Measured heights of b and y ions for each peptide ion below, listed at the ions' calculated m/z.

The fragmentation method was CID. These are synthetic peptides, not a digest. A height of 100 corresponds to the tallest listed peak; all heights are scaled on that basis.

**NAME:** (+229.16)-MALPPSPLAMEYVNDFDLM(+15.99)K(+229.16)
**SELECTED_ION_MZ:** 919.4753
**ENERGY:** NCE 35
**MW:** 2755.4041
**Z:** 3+
1629.8582,"2" [b13]
1530.7898,"2" [b12]
1389.6921,"3" [y9]
1367.7264,"4" [b11]
1238.6838,"3" [b10]
1226.6288,"7" [y8]
1127.5604,"23" [y7]
1107.6433,"12" [b9]
1106.5470,"11" [y17(2+)]
1036.6062,"7" [b8]
1013.5175,"10" [y6]
965.9782,"6" [y14(2+)]
898.4905,"25" [y5]
860.9098,"2" [y12(2+)]
826.4694,"18" [b6]
825.3912,"4" [y11(2+)]
759.8710,"2" [y10(2+)]
751.4221,"13" [y4]
695.3497,"3" [y9(2+)]
642.3846,"2" [b4]
636.3952,"7" [y3]
613.8181,"1" [y8(2+)]
564.2839,"2" [y7(2+)]
545.3318,"100" [b3]
523.3112,"11" [y2]
507.2624,"7" [y6(2+)]
432.2478,"16" [b2]
376.2757,"20" [y1]
361.2107,"4" [b1]
END

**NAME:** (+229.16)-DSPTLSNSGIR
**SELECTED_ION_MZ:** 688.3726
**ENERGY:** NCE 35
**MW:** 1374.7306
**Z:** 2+
1201.6262,"23" [b10]
1088.5421,"20" [b9]
1031.5480,"100" [y10]
944.5160,"82" [y9]
847.4632,"9" [y8]
830.4457,"17" [b6]
746.4155,"6" [y7]
743.4137,"25" [b5]
633.3315,"15" [y6]
630.3297,"17" [b4]
546.2994,"7" [y5]
529.2819,"6" [b3]
432.2565,"49" [y4]
345.2245,"68" [y3]
288.2030,"1" [y2]
273.6534,"10" [y5(2+)]
END

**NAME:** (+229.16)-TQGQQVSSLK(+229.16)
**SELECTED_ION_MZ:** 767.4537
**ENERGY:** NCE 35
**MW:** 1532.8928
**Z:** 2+
1203.6895,"34" [y9]
1158.6316,"35" [b9]
1075.6309,"51" [y8]
1045.5476,"24" [b8]
1018.6094,"13" [y7]
958.5155,"28" [b7]
890.5508,"33" [y6]
871.4835,"58" [b6]
772.4151,"41" [b5]
762.4922,"16" [y5]
663.4238,"100" [y4]
644.3565,"38" [b4]
602.3484,"2" [y9(2+)]
576.3918,"39" [y3]
516.2979,"14" [b3]
489.3598,"26" [y2]
459.2765,"24" [b2]
376.2757,"60" [y1]
331.2179,"21" [b1]
END

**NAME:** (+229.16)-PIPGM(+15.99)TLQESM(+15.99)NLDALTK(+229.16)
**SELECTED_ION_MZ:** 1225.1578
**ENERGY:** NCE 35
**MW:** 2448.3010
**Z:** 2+
1788.8710,"25" [b14]
1150.6339,"12" [y8]
1083.6069,"12" [b8]
1005.5079,"12" [y16(2+)]
1003.5985,"12" [y7]
776.4716,"12" [y5]
661.4446,"100" [y4]
477.3234,"25" [y2]
440.3070,"62" [b2]
END

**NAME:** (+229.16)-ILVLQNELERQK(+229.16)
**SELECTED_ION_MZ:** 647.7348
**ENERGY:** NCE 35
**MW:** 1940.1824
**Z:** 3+
1386.7903,"1" [y9]
1281.7616,"5" [b9]
1273.7062,"1" [y8]
1152.7190,"3" [b8]
1145.6476,"3" [y7]
1039.6349,"15" [b7]
910.5923,"4" [b6]
902.5621,"3" [y5]
799.9750,"100" [y11(2+)]
796.5494,"15" [b5]
789.4780,"3" [y4]
783.4643,"8" [b11(2+)]
743.4330,"36" [y10(2+)]
719.4350,"15" [b10(2+)]
693.8987,"28" [y9(2+)]
668.4908,"18" [b4]
660.4354,"5" [y3]
637.3568,"4" [y8(2+)]
573.3275,"5" [y7(2+)]
555.4067,"32" [b3]
516.3060,"4" [y6(2+)]
504.3343,"20" [y2]
456.3383,"20" [b2]
451.7847,"28" [y5(2+)]
376.2757,"15" [y1]
343.2543,"20" [b1]
330.7213,"22" [y3(2+)]
END

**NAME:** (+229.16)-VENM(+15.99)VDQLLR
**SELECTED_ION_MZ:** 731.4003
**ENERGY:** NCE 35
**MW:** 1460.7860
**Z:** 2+
933.4549,"56" [b6]
529.3456,"100" [y4]
458.2812,"22" [b2]
END

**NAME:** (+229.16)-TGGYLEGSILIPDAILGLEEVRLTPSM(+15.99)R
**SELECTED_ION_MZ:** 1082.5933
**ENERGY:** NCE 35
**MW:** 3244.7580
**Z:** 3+
1545.8362,"100" [b13]
1333.7565,"75" [b11]
1263.1858,"25" [y23(2+)]
1220.6724,"50" [b10]
1198.6646,"50" [y22(2+)]
850.4508,"100" [b6]
END

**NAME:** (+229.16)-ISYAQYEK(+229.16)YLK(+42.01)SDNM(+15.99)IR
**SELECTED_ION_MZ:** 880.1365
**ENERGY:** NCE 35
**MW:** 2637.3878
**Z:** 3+
1232.6454,"2" [b16(2+)]
1176.1033,"2" [b15(2+)]
1148.5776,"5" [y16(2+)]
1102.5856,"3" [b14(2+)]
1084.5513,"3" [b7]
1045.5642,"29" [b13(2+)]
1023.5300,"1" [y14(2+)]
988.0115,"1" [y13(2+)]
955.5087,"1" [b6]
944.5347,"8" [b11(2+)]
921.4459,"1" [y7]
859.4819,"100" [b10(2+)]
802.9399,"3" [b9(2+)]
792.4453,"2" [b5]
777.9292,"2" [y10(2+)]
751.3403,"1" [y6]
721.4082,"5" [b8(2+)]
664.3867,"2" [b4]
549.2814,"5" [y4]
343.2543,"2" [b1]
END

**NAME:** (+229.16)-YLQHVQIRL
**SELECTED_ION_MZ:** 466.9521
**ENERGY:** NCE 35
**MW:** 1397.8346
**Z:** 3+
771.4351,"13" [b4]
765.4730,"12" [y6]
634.3762,"91" [b3]
628.4141,"69" [y5]
556.3267,"5" [b7(2+)]
529.3456,"100" [y4]
506.3176,"16" [b2]
503.8115,"1" [y8(2+)]
499.7847,"10" [b6(2+)]
447.2694,"5" [y7(2+)]
435.7554,"43" [b5(2+)]
401.2871,"14" [y3]
393.2336,"5" [b1]
386.2212,"92" [b4(2+)]
383.2401,"31" [y6(2+)]
314.7107,"4" [y5(2+)]
288.2030,"3" [y2]
END

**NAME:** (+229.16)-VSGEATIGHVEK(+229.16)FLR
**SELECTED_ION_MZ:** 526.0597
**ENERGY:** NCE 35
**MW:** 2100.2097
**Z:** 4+
944.5250,"6" [b8]
887.5035,"6" [b7]
774.4195,"23" [b6]
750.4484,"7" [y11(2+)]
714.9299,"17" [y10(2+)]
673.3718,"20" [b5]
664.4060,"30" [y9(2+)]
655.3511,"4" [b11(2+)]
643.0400,"12" [b14(3+)]
607.8640,"100" [y8(2+)]
605.3453,"9" [b13(3+)]
602.3347,"26" [b4]
591.6667,"4" [y14(3+)]
590.8298,"4" [b10(2+)]
579.3533,"32" [y7(2+)]
556.3224,"9" [b12(3+)]
543.6489,"6" [y12(3+)]
541.2956,"9" [b9(2+)]
510.8238,"48" [y6(2+)]
500.6347,"29" [y11(3+)]
473.2921,"9" [b3]
461.2896,"22" [y5(2+)]
443.2731,"26" [y9(3+)]
435.2714,"7" [y3]
416.2707,"4" [b2]
405.5784,"23" [y8(3+)]
396.7683,"6" [y4(2+)]
386.5713,"26" [y7(3+)]
175.1190,"3" [y1]
END

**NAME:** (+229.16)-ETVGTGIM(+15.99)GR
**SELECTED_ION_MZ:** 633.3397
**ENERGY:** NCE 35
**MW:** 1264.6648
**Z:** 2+
907.4666,"50" [y9]
887.5035,"100" [b7]
559.3289,"50" [b3]
359.2128,"50" [b1]
END

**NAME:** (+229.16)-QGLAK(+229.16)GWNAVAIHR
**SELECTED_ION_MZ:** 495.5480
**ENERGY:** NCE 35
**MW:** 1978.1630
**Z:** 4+
834.5035,"2" [b12(2+)]
780.4475,"6" [y7]
777.9615,"7" [b11(2+)]
742.4429,"15" [b10(2+)]
692.9087,"100" [b9(2+)]
666.4045,"11" [y6]
657.3901,"33" [b8(2+)]
602.3577,"17" [b13(3+)]
600.3687,"26" [b7(2+)]
599.3714,"6" [b4]
595.3674,"31" [y5]
541.3211,"2" [y13(3+)]
528.3343,"7" [b3]
512.2778,"6" [y9(2+)]
507.3290,"39" [b6(2+)]
484.6193,"7" [y11(3+)]
483.7670,"6" [y8(2+)]
478.8183,"30" [b5(2+)]
460.9402,"7" [y10(3+)]
425.2619,"19" [y3]
415.2502,"4" [b2]
390.7274,"11" [y7(2+)]
358.2288,"4" [b1]
333.7059,"4" [y6(2+)]
312.1779,"9" [y2]
298.1874,"9" [y5(2+)]
248.6532,"7" [y4(2+)]
175.1190,"7" [y1]
END

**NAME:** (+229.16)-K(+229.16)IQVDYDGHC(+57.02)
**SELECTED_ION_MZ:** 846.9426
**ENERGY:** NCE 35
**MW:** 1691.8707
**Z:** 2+
1377.7778,"15" [b8]
1320.7563,"34" [b7]
1205.7294,"9" [b6]
1106.4572,"5" [y9]
1042.6661,"62" [b5]
993.3730,"2" [y8]
927.6392,"12" [b4]
865.3145,"3" [y7]
828.5707,"14" [b3]
766.2461,"26" [y6]
757.9220,"57" [b9(2+)]
700.5121,"8" [b2]
689.3926,"25" [b8(2+)]
660.8818,"100" [b7(2+)]
651.2191,"27" [y5]
603.3683,"4" [b6(2+)]
587.4281,"13" [b1]
521.8367,"31" [b5(2+)]
488.1558,"5" [y4]
373.1289,"11" [y3]
316.1074,"4" [y2]
END